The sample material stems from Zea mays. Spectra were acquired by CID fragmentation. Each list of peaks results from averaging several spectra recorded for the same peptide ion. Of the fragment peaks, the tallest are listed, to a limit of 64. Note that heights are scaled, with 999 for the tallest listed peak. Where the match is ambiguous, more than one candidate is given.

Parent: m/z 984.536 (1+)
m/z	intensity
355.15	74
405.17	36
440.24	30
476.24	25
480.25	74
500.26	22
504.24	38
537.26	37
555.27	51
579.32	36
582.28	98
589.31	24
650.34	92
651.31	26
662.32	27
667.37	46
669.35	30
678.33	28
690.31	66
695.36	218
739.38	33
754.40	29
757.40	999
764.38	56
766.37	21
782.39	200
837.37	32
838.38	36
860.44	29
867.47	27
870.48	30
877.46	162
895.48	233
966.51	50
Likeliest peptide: NIPAGELSLA
Probability correct: 0.99
Other candidates: -
Modifications: none | Molecular formula: C43H73N11O15 | Cleavages seen: 7 of 9 | Order not shown by the fragments: P3-A4, G5-E6
What each peak is: 757.40 [y8], 895.48 [b9], 695.36 [b7], 782.39 [b8], 877.46 [b9-H2O], 582.28 [b6], 355.15 [internal-PAGE], 764.38 [b8-H2O], 555.27 [internal-PAGELS], 966.51 [parent-H2O], 667.37 [a7], 739.38 [y8-H2O], 870.48 [y9], 754.40 [a8], 678.33 [b7-NH3], 867.47 [a9], 589.31 [y6]